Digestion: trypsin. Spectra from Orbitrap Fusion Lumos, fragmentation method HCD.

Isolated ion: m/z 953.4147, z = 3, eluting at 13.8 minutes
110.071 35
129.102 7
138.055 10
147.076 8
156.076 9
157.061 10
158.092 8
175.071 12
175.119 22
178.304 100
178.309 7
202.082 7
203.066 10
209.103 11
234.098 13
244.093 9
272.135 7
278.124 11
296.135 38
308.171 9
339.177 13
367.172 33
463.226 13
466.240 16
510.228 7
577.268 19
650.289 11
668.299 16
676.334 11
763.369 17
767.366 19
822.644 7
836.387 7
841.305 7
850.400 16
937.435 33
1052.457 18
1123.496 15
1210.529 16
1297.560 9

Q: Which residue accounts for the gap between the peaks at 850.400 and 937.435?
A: The two peaks differ by 87.035; this matches serine (S), residue mass 87.032.

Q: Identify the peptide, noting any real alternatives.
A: GTHAVSDVSSTGSSSSNSSADSSSVNSSNR
Conf.: 99%

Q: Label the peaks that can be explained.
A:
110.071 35 imm H
129.102 7 unassigned
138.055 10 unassigned
147.076 8 internal-SS-28
156.076 9 unassigned
157.061 10 internal-SS-18
158.092 8 y1-17
175.071 12 internal-SS
175.119 22 y1
178.304 100 unassigned
178.309 7 unassigned
202.082 7 internal-SN
203.066 10 internal-SD
209.103 11 internal-HA
234.098 13 unassigned
244.093 9 unassigned
272.135 7 y2-17
278.124 11 b3-18
296.135 38 b3
308.171 9 internal-HAV
339.177 13 a4
367.172 33 b4
463.226 13 y4
466.240 16 b5
510.228 7 unassigned
577.268 19 y5
650.289 11 b7-18
668.299 16 b7
676.334 11 y6
763.369 17 y7
767.366 19 b8
822.644 7 unassigned
836.387 7 b9-18
841.305 7 unassigned
850.400 16 y8
937.435 33 y9
1052.457 18 y10
1123.496 15 y11
1210.529 16 y12
1297.560 9 y13